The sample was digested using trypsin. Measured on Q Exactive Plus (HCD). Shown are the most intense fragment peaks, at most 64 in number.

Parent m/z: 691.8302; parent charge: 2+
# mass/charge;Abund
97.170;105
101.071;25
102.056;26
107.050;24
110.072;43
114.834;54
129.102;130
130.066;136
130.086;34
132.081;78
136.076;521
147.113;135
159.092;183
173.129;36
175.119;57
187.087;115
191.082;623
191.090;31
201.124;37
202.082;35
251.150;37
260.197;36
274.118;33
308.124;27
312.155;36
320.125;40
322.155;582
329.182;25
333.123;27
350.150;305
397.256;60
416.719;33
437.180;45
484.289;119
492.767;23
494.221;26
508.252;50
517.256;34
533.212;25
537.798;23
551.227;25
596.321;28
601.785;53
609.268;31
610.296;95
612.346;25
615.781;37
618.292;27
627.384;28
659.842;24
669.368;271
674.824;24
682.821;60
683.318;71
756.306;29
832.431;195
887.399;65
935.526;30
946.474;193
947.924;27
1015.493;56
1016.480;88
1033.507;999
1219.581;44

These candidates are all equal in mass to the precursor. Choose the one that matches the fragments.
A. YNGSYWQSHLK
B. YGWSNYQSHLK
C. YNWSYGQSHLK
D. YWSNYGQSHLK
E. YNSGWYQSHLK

Option D, YWSNYGQSHLK. Matched b and y ions stand at 7 for A, 7 for B, 11 for C, 16 for D and 7 for E.

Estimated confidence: near certain, 99%
Peak identities: imm(Q) at 101.07, imm(H) at 110.07, y1-H2O at 129.10, y1-NH3 at 130.09, imm(Y) at 136.08, y1 at 147.11, imm(W) at 159.09, int(SN) at 202.08, int(HL) at 251.15, y2 at 260.20, int(WS) at 274.12, a2 at 322.16, b2 at 350.15, y3 at 397.26, y7++ at 416.72, b3 at 437.18, y4 at 484.29, y9-H2O++ at 508.25, y9++ at 517.26, b4-H2O at 533.21, b4 at 551.23, y10-NH3++ at 601.79, y10++ at 610.30, y5 at 612.35, y6 at 669.37, parent-H2O++ at 682.82, parent-NH3++ at 683.32, y7 at 832.43, y8 at 946.47, y9-H2O at 1015.49, y9-NH3 at 1016.48, y9 at 1033.51, y10 at 1219.58